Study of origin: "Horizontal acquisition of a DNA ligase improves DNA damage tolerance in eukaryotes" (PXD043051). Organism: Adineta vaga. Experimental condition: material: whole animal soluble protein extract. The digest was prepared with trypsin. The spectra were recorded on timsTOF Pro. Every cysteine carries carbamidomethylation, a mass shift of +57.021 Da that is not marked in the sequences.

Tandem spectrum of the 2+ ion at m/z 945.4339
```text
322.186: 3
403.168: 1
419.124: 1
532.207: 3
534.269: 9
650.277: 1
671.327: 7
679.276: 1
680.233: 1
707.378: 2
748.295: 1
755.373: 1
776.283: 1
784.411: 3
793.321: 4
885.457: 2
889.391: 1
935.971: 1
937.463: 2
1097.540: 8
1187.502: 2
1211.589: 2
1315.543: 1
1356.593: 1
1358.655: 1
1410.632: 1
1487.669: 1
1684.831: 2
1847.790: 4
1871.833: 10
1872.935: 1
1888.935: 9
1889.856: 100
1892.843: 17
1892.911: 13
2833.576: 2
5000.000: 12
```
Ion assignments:
- 322.186: y2
- 534.269: y4
- 671.327: y5
- 784.411: y6
- 885.457: y7
- 1097.540: y9
- 1211.589: y10
- 1358.655: y11
- 403.168: b3
- 532.207: b4
- 679.276: b5
- 793.321: b6
- 1356.593: b11
- 776.283: b6-NH3
- 1889.856: precursor
- 419.124: internal-CEE
Proposed sequence: ICEEFNPDTIHPDFR
Posterior probability: 0.99
Alternative assignments: -
Modifications: only the fixed ones
Chemical formula: C83H120N22O27S
Error: +6.3 ppm
Backbone bonds with an ion: 9 of 14
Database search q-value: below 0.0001
Residues the ladder does not order: I1-E3, P7-D8, P12-D13, F14-R15